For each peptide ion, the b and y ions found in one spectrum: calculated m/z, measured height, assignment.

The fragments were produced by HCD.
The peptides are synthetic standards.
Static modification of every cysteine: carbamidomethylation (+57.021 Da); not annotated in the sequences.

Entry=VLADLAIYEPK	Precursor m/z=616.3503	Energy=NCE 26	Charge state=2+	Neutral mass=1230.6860
Ion m/z|rel_int|annotation
213.160|60|b2
244.166|18|y2
284.197|9|b3
373.208|6|y3
399.224|12|b4
512.308|5|b5
536.271|14|y4
566.816|3|y10²⁺
583.345|6|b6
649.356|17|y5
696.429|2|b7
720.393|31|y6
833.477|12|y7
948.504|25|y8
988.535|1|b9
1019.541|100|y9
1132.625|9|y10
//

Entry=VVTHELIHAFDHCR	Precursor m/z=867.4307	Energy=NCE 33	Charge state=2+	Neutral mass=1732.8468
Ion m/z|rel_int|annotation
175.119|13|y1
199.144|10|b2
300.192|2|b3
335.150|8|y2
437.251|18|b4
472.209|89|y3
566.293|49|b5
584.788|2|y9²⁺
587.235|8|y4
649.309|10|y10²⁺
679.377|38|b6
717.838|35|y11²⁺
734.304|19|y5
768.362|47|y12²⁺
792.461|25|b7
805.341|40|y6
817.896|8|y13²⁺
929.520|9|b8
942.400|100|y7
1000.557|7|b9
1055.484|48|y8
1168.568|44|y9
1262.653|15|b11
1297.611|33|y10
1399.712|2|b12
1434.670|9|y11
1535.717|6|y12
//

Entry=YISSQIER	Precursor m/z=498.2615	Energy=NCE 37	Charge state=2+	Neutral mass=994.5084
Ion m/z|rel_int|annotation
175.119|14|y1
277.155|4|b2
304.162|3|y2
417.246|4|y3
545.304|3|y4
632.336|10|y5
719.368|100|y6
832.452|9|y7
//

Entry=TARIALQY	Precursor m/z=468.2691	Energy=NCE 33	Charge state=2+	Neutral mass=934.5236
Ion m/z|rel_int|annotation
173.092|2|b2
182.081|53|y1
257.161|8|b5²⁺
310.140|4|y2
313.703|5|b6²⁺
329.193|12|b3
377.732|1|b7²⁺
442.277|8|b4
513.314|83|b5
626.398|100|b6
754.457|50|b7
763.446|2|y6
//

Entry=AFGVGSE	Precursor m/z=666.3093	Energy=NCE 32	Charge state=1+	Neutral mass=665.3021
Ion m/z|rel_int|annotation
148.060|16|y1
219.113|36|b2
235.092|18|y2
276.134|100|b3
292.114|20|y3
375.203|5|b4
391.182|6|y4
432.224|3|b5
448.204|8|y5
519.256|2|b6
595.272|2|y6
//

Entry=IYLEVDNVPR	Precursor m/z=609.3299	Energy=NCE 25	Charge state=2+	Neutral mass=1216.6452
Ion m/z|rel_int|annotation
175.119|1|y1
272.172|22|y2
277.155|81|b2
371.240|4|y3
390.239|14|b3
471.256|15|y8²⁺
485.283|10|y4
519.281|10|b4
552.788|10|y9²⁺
600.310|29|y5
618.350|3|b5
699.378|44|y6
733.377|1|b6
828.421|58|y7
847.420|1|b7
941.505|100|y8
946.488|3|b8
1104.568|13|y9
//

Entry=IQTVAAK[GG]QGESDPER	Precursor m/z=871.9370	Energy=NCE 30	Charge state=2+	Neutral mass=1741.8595
Ion m/z|rel_int|annotation
175.119|12|y1
242.150|56|b2
343.198|44|b3
401.214|100|y3
513.303|8|b5
516.241|9|y4
603.273|17|y5
615.789|13|y10²⁺
651.308|17|y11²⁺
700.842|7|y12²⁺
732.316|7|y6
751.366|27|y13²⁺
789.337|57|y7
815.395|18|y14²⁺
826.478|13|b7
917.396|63|y8
954.537|9|b8
1159.534|47|y9
1230.571|61|y10
1301.608|85|y11
1342.660|9|b12
1400.676|16|y12
1501.724|44|y13
//